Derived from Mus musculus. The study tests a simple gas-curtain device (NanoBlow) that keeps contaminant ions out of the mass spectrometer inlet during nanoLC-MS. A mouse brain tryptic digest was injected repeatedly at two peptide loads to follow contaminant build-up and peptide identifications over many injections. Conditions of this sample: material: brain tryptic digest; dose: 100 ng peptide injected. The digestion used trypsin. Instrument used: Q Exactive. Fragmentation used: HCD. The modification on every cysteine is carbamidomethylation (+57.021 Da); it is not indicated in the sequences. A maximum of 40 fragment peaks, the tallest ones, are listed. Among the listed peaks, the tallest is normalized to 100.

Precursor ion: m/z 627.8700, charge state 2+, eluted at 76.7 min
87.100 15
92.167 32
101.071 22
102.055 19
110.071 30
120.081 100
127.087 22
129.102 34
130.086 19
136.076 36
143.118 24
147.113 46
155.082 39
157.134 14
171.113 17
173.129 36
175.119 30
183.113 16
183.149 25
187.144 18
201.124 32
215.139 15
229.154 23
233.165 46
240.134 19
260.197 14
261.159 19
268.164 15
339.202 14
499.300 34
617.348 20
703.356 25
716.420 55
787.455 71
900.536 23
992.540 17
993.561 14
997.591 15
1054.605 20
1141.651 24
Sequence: LSGPLAVEEVLK, probability 0.99
Calculated mass: 1253.7231 Da
Explained intensity: 47%
Precursor neutral mass: 1253.725 Da
Residues the ladder does not order: E8-V10
Peaks accounted for: y1 = 147.113, y2 = 260.197, y5 = 617.348, y6 = 716.420, y7 = 787.455, y8 = 900.536, y9 = 997.591, y9++ = 499.300, y10 = 1054.605, y11 = 1141.651, b2 = 201.124, y1-H2O = 129.102, y1-NH3 = 130.086, b2-H2O = 183.113, b3-H2O = 240.134, a2 = 173.129, int GPL = 268.164, int GPLA = 339.202, immonium E = 102.055